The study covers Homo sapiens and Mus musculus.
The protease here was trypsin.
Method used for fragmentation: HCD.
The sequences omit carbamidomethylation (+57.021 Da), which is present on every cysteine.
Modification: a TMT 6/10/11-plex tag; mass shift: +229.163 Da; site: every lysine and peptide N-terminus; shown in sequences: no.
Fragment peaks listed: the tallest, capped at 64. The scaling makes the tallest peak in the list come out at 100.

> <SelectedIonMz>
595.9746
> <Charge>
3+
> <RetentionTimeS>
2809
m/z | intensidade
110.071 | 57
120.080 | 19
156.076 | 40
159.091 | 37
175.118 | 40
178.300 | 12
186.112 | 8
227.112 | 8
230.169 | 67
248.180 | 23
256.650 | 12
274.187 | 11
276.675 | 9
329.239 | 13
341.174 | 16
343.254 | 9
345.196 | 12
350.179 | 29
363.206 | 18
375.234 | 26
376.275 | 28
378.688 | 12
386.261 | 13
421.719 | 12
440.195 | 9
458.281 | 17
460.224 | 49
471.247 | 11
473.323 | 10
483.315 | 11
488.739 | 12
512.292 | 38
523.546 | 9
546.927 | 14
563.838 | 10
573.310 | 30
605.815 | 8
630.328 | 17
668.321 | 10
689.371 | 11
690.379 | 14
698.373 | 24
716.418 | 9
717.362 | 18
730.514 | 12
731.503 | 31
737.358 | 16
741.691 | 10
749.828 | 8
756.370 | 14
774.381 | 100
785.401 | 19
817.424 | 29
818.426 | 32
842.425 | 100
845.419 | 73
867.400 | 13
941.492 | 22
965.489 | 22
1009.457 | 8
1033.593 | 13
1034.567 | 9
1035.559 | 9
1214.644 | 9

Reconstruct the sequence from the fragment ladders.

Precursor neutral mass is 1784.902 Da (m/z 595.9746, charge state 3+).

The y-ion series, read from the C-terminus, with a start of 19.018 (water plus a proton):
y1 175.118: +156.100 = R
y2 274.187: +99.069 = V
y3 375.234: +101.047 = T
y4 512.292: +137.058 = H
y5 698.373: +186.081 = W
y6 785.401: +87.028 = S
y7 842.425: +57.024 = G
y8 941.492: +99.067 = V
Whole peptide (MH+) minus the last y ion: 844.42 = an open gap

With a proton (1.007) as the starting point, the b ladder from the N-terminus reads:
b1 343.254: +342.247 = L/I with the terminal +229.16
b2 458.281: +115.027 = D
b3 573.310: +115.029 = D
b4 630.328: +57.018 = G
b5 717.362: +87.034 = S
b6 774.381: +57.019 = G
b7 845.419: +71.038 = A

The peptide comes out as LDDGSGAVGSWHTVR, calculated mass 1784.901 Da. The steps do not tell L from I, so the letters chosen there are not shown by the ladders.

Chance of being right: 99%
Identified fragments: [(175.118, "y(1) +R"), (274.187, "y(2) +V"), (375.234, "y(3) +T"), (512.292, "y(4) +H"), (256.650, "y(4) 2+"), (698.373, "y(5) +W"), (785.401, "y(6) +S"), (842.425, "y(7) +G"), (421.719, "y(7) 2+"), (941.492, "y(8) +V"), (471.247, "y(8) 2+"), (343.254, "b(1) +L"), (458.281, "b(2) +D"), (573.310, "b(3) +D"), (630.328, "b(4) +G"), (717.362, "b(5) +S"), (774.381, "b(6) +G"), (845.419, "b(7) +A"), (341.174, "y(5)-NH3 2+"), (756.370, "b(6)-H2O"), (817.424, "a(7)"), (110.071, "immonium H"), (159.091, "immonium W"), (230.169, "tag ion")]